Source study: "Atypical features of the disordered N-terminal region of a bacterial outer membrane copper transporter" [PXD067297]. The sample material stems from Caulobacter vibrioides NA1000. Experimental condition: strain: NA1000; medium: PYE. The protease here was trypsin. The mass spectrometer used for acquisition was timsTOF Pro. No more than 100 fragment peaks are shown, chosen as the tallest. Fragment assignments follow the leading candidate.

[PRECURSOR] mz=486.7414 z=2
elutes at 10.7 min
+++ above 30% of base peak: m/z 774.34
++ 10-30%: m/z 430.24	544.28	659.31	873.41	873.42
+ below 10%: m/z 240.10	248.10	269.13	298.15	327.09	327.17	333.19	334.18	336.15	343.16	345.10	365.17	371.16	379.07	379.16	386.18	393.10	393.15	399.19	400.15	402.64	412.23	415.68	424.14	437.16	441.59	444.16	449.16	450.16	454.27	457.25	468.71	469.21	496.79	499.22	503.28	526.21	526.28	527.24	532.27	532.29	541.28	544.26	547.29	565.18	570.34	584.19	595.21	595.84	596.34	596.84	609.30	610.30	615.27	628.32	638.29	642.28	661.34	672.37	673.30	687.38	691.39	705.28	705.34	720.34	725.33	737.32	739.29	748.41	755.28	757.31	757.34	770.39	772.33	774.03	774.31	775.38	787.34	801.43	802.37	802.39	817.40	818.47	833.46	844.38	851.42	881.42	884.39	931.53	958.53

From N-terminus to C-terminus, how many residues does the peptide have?
Residues: 9.

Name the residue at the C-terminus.
Arginine [R].

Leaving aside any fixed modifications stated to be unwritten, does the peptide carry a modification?
Negative.

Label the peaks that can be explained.
y3 333.19, y4 430.24, y5 544.28, y6 659.31, y7 774.34, y8 873.41, y4-H2O 412.23, y5-H2O 526.28, y6-NH3 642.28, y7-NH3 757.31, y7-NH3++ 379.16, b5-NH3 526.21, int DDN 345.10

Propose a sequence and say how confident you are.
{"VVDDNPASR": "99%"}

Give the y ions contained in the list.
y3, y4, y5, y6, y7 and y8.